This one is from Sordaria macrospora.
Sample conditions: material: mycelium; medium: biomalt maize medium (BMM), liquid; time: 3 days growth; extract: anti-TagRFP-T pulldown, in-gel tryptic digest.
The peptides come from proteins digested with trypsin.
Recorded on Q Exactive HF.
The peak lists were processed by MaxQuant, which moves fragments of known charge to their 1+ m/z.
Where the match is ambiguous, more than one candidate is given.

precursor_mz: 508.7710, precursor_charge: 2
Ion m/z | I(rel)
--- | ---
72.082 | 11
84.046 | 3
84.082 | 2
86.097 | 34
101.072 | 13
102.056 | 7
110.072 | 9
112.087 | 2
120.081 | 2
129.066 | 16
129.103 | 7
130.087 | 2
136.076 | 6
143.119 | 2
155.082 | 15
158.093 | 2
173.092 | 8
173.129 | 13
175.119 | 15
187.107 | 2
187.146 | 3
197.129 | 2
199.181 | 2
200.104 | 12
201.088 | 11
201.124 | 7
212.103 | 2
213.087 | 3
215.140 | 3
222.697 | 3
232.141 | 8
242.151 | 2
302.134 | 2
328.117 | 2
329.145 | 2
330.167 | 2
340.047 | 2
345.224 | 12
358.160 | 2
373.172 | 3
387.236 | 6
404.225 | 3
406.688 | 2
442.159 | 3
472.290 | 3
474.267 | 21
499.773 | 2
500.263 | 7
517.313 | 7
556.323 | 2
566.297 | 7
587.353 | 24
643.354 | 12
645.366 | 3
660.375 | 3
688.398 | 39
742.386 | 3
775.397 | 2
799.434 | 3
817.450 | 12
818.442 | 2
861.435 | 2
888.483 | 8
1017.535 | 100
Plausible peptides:
1. GAAETIEIGR - 99%
Modified residues: none | Formula: C42H73N13O16 | Calculated mass: 1015.5298 Da | Matched intensity: 52% | Bond coverage: 8 of 9 | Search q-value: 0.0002 | Source protein: Plasma membrane channel protein (SMACR_00943, A0A8S8ZTD7) | Protein positions: 715-724 | Order not fixed by the main ion series: G1-A2
Matched peaks: 84.046 is imm(E-H2O) | 86.097 is imm(L/I) | 101.072 is a2 | 102.056 is imm(E) | 112.087 is imm(R-NH3) | 129.066 is b2 | 158.093 is y1-NH3 | 173.092 is internal AE-CO | 175.119 is y1 | 187.146 is internal TI-CO | 197.129 is internal TI-H2O | 200.104 is b3 | 201.088 is internal AE | 215.140 is internal TI | 232.141 is y2 | 302.134 is internal AET | 329.145 is b4 | 345.224 is y3 | 373.172 is internal AAET | 474.267 is y4 | 499.773 is prec-H2O 2+ | 500.263 is prec-NH3 2+ | 587.353 is y5 | 688.398 is y6 | 799.434 is y7-H2O | 817.450 is y7 | 888.483 is y8